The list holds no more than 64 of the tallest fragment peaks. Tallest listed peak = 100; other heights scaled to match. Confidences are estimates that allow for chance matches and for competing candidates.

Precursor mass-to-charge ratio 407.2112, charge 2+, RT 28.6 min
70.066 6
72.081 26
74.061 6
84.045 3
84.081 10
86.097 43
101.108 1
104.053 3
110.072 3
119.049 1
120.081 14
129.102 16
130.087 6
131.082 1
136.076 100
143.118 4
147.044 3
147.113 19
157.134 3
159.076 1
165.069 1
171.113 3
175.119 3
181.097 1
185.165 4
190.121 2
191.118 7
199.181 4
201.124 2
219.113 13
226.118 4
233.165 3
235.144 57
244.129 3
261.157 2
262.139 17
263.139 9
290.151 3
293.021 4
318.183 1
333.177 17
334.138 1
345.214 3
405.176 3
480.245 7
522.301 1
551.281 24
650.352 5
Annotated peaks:
ion	m/z
y(1)	147.113
y(2)	262.139
y(3)	333.177
y(4)	480.245
y(5)	551.281
y(6)	650.352
b(2)	263.139
y(1)-H2O	129.102
y(1)-NH3	130.087
y(2)-H2O	244.129
a(2)	235.144
VA-CO internal	143.118
VA internal	171.113
AF-CO internal	191.118
AF internal	219.113
AFA internal	290.151
VAF internal	318.183
FAD internal	334.138
AFAD internal	405.176
imm(V)	72.081
imm(K-NH3)	84.081
imm(K)	101.108
imm(F)	120.081
imm(Y)	136.076
Assignment: YVAFADK
Confidence in the match: 0.99
Elemental formula: C39H56N8O11; Theoretical neutral mass: 812.4069 Da; Measured neutral mass: 812.408 Da; Order taken from the database: none

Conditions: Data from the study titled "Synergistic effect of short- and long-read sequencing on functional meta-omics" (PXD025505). The sample: organism: human gut metagenome; material: feces; clinical group: healthy; extract: protein fraction from sequential DNA/RNA/protein extraction, in-gel tryptic digest. Proteins were digested with trypsin. Instrument: Q Exactive HF.